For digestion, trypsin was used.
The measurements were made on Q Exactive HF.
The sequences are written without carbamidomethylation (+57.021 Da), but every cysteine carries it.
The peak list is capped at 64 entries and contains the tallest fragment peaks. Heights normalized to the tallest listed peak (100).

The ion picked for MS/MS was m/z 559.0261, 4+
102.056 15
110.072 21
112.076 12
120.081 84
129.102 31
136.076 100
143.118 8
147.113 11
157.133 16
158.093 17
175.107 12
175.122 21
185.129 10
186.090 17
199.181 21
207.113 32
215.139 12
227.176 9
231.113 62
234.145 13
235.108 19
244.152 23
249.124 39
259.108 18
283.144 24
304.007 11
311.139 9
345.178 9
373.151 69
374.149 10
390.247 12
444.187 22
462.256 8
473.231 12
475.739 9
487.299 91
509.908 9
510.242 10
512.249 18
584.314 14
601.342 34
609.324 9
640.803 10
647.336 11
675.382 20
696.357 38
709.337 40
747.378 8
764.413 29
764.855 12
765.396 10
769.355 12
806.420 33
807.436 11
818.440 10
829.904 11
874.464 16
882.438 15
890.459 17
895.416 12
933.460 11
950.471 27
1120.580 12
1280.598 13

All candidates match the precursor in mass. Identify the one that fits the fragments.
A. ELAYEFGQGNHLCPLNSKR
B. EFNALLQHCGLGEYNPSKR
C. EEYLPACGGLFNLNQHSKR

B (EFNALLQHCGLGEYNPSKR). A count of matched b and y ions gives 3 for A, 14 for B and 2 for C.

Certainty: 0.99
Assignments: 102.056 (a1); 110.072 (Imm-H); 120.081 (Imm-F); 136.076 (Imm-Y); 157.133 (int. AL-CO); 158.093 (y1-NH3); 175.122 (y1); 185.129 (int. AL); 186.090 (int. NA); 199.181 (int. LL-CO); 227.176 (int. LL); 244.152 (y4(2+)); 249.124 (a2); 259.108 (b2-H2O); 373.151 (b3-H2O); 390.247 (y3); 444.187 (b4-H2O); 473.231 (y12(3+)); 475.739 (y8(2+)); 487.299 (y4); 584.314 (y5-NH3); 601.342 (y5); 640.803 (y11(2+)); 709.337 (y12(2+)); 747.378 (y6-NH3); 764.413 (y6); 764.855 (y13-NH3(2+)); 829.904 (y14(2+)); 933.460 (y8-NH3); 950.471 (y8); 1120.580 (y10); 1280.598 (y11)